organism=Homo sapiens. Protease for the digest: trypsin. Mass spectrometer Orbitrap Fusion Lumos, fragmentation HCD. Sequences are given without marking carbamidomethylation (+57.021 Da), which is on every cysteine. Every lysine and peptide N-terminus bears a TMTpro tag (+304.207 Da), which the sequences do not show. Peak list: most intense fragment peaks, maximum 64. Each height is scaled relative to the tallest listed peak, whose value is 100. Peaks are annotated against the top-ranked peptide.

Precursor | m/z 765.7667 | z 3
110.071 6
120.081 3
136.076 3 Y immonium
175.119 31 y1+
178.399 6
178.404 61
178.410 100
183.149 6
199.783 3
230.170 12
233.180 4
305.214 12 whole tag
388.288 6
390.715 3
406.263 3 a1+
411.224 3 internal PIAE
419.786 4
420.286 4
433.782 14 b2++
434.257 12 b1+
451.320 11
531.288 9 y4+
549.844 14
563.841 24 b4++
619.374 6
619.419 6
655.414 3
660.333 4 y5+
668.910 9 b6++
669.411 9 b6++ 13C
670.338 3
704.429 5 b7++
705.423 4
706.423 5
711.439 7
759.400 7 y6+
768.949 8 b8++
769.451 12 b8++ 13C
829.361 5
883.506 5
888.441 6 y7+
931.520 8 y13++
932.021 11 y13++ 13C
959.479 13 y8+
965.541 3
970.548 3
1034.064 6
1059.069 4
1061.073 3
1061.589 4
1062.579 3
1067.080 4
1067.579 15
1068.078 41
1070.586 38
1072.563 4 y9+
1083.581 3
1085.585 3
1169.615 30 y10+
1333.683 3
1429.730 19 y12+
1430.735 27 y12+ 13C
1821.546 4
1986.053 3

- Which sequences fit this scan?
  EKPYPIAEVEQLDR 99%

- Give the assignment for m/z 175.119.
  m/z 175.119 is y1+: the last residue (R), charge 1+.

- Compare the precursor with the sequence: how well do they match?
  The calculated m/z equals 765.7662; accordingly, the error equals +0.7 ppm.

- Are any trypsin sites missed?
  There are none.

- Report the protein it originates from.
  Lon protease homolog 2, peroxisomal (LONP2, Q86WA8), residues 116 to 129.